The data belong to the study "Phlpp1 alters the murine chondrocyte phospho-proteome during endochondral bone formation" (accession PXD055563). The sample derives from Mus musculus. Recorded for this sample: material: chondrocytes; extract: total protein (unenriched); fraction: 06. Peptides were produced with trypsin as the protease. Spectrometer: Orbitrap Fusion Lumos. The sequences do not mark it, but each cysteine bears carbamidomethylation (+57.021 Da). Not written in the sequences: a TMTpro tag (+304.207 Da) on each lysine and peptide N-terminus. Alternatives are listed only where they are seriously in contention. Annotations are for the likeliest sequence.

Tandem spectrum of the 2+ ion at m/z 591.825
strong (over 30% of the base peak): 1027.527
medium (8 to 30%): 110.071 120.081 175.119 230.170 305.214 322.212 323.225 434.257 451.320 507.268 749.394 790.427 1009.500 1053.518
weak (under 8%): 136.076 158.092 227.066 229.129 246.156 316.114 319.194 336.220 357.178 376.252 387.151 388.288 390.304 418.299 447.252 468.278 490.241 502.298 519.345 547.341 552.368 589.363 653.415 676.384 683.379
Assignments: y1 = 175.12, y2 = 246.16, y4 = 507.27, y6 = 749.39, b1 = 434.26, b2 = 547.34, b3 = 676.38, b4 = 790.43, y1-NH3 = 158.09, y2-NH3 = 229.13, y4-NH3 = 490.24, a2 = 519.35, int. IEN = 357.18, Imm-F = 120.08, tag ion = 305.21
Call: EIENFAR (very strong)
Mods: only the fixed ones
Elemental formula: C46[13C]7H84N12[15N]2O16
Calculated mass: 1181.6365 Da
Explained intensity: 32%
Cleavages seen: 6 of 6
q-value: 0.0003
From protein: Glutathione peroxidase 7 (Gpx7, Q99LJ6)
Protein positions: 98-104
Observed mass: 1181.635 Da
Order taken from the database: none